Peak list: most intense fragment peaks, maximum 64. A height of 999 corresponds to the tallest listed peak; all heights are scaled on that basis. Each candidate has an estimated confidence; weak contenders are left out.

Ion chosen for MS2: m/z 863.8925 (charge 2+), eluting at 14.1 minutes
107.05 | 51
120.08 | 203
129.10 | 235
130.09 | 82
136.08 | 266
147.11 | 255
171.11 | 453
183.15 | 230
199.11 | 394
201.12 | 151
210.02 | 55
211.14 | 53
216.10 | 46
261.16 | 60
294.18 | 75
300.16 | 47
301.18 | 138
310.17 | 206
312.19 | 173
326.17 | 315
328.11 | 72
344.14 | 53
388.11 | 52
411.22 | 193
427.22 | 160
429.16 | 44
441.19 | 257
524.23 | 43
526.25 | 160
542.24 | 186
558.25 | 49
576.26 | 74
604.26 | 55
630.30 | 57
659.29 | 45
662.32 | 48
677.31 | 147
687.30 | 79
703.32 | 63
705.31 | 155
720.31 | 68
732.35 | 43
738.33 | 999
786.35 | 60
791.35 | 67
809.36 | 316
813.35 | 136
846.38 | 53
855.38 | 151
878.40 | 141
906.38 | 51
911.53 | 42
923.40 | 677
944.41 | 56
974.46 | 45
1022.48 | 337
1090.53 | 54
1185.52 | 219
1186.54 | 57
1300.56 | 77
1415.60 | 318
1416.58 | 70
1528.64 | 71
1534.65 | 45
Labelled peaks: 129.10 = y1-H2O; 130.09 = y1-NH3; 136.08 = immonium Y; 147.11 = y1; 171.11 = a2; 183.15 = PL-CO internal; 199.11 = b2; 211.14 = PL internal; 294.18 = b3-H2O; 310.17 = y2; 312.19 = b3; 326.17 = PLD internal; 328.11 = PDD internal; 344.14 = LDD internal; 411.22 = y3; 427.22 = b4; 429.16 = PDDT internal; 441.19 = PLDD internal; 524.23 = b5-H2O; 526.25 = y4; 542.24 = b5; 604.26 = PLDDY internal; 677.31 = a6; 687.30 = b6-H2O; 703.32 = PLDDYV internal; 705.31 = b6; 720.31 = y6-H2O; 738.33 = y6; 786.35 = b7-H2O; 791.35 = y7-H2O; 809.36 = y7; 813.35 = y14 2+; 855.38 = precursor-NH3 2+; 906.38 = y8-NH3; 923.40 = y8; 1022.48 = y9; 1185.52 = y10; 1300.56 = y11; 1415.60 = y12
Suggested sequence: TPLDDYVNAPDDTYK
Confidence: 0.99
Close rivals: -
Modifications: none
Molecular formula: C76H111N17O29
Monoisotopic mass: 1725.7734 Da
Intensity explained: 82%
Bonds covered: 13 of 14
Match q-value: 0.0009
From protein: Autocrine proliferation repressor protein A (aprA, Q5XM24)
Protein positions: 19-33

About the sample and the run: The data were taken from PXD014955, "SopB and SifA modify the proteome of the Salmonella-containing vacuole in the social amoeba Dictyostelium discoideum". Species in the dataset: Dictyostelium discoideum and Salmonella enterica subsp. enterica serovar Typhimurium str. 14028S. Sample details: fraction: gel slice 5. Enzyme: trypsin. MS instrument: Q Exactive | fragmentation: HCD.